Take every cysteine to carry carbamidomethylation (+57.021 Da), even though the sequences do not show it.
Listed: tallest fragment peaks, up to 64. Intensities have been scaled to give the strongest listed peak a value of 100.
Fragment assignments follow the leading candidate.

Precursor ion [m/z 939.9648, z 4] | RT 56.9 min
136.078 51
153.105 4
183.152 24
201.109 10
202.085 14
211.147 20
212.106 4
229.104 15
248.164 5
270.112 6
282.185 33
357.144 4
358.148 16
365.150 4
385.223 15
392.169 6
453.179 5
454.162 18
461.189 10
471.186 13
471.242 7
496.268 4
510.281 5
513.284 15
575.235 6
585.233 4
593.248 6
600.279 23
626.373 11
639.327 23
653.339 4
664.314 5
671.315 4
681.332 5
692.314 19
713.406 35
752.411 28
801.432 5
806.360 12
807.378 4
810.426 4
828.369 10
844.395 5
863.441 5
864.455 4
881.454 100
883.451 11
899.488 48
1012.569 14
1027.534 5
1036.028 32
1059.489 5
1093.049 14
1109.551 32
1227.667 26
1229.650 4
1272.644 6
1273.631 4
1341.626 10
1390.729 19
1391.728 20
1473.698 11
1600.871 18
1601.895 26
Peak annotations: 248.164 = y2+, 385.223 = y3+, 513.284 = y4+, 626.373 = y5+, 713.406 = y6+, 899.488 = y7+, 1012.569 = y8+, 1227.667 = y10+, 1390.729 = y11+, 1600.871 = y13+, 1036.028 = y18++, 1093.049 = y19++, 883.451 = y23+++, 211.147 = b2+, 282.185 = b3+, 510.281 = b5+, 639.327 = b6+, 752.411 = b7+, 881.454 = b8+, 1109.551 = b10+, 1473.698 = b13+, 863.441 = b8-H2O+, 1341.626 = b12-H2O+, 183.152 = a2+, 201.109 = int PM-CO, 202.085 = int SN, 212.106 = int NP, 229.104 = int PM, 270.112 = int PGD, 357.144 = int PGDS, 358.148 = int PME, 365.150 = int YSN, 392.169 = int PMY, 471.186 = int PGDSN, 593.248 = int PMYSN, 600.279 = int PMELE, 692.314 = int PMYSNV, 136.078 = Y immonium, 1391.728 = y11+ 13C
Candidate: PLAPMELEPMYSNVNPGDSNPIYSQIWSIQHTK [99%]
Theoretical neutral mass: 3755.7964 Da; Mass error: +9.0 ppm; Explained intensity: 82%; Bond coverage: 20 of 32; Protein: Fc receptor-like protein 3 (FCRL3, Q96P31); Neutral mass: 3755.830 Da

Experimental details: Derived from Homo sapiens. Protein cleavage by trypsin. MS2 fragmentation method: HCD.